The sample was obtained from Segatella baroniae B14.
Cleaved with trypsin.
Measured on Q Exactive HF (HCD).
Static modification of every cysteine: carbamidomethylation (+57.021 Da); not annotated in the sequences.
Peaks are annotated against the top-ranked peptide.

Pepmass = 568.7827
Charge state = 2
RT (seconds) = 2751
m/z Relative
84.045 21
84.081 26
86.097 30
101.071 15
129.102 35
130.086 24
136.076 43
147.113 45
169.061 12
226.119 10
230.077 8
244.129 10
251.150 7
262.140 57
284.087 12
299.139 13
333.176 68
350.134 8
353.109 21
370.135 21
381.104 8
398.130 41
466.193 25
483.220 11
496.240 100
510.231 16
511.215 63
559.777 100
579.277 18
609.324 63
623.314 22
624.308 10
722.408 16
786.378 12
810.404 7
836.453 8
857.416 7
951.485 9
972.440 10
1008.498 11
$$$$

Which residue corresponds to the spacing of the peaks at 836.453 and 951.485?
Gap: 115.032 | Match: aspartate (D) | Residue mass: 115.027

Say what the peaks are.
84.045 → immonium Q-NH3
84.081 → immonium K-NH3
86.097 → immonium L/I
101.071 → a(1)
129.102 → y(1)-H2O
130.086 → y(1)-NH3
136.076 → immonium Y
147.113 → y(1)
169.061 → b(2)-NH3
230.077 → internal DN
244.129 → y(2)-H2O
262.140 → y(2)
284.087 → b(3)-NH3
333.176 → y(3)
350.134 → internal YAD
398.130 → b(4)-NH3
496.240 → y(4)
510.231 → b(5)-H2O
511.215 → b(5)-NH3
559.777 → precursor-H2O++
609.324 → y(5)
623.314 → b(6)-H2O
722.408 → y(6)
786.378 → b(7)-H2O
836.453 → y(7)
857.416 → b(8)-H2O
951.485 → y(8)
972.440 → b(9)-H2O
1008.498 → y(9)

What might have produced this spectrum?
QGDNLLYADK - 99%

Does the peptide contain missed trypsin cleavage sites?
None.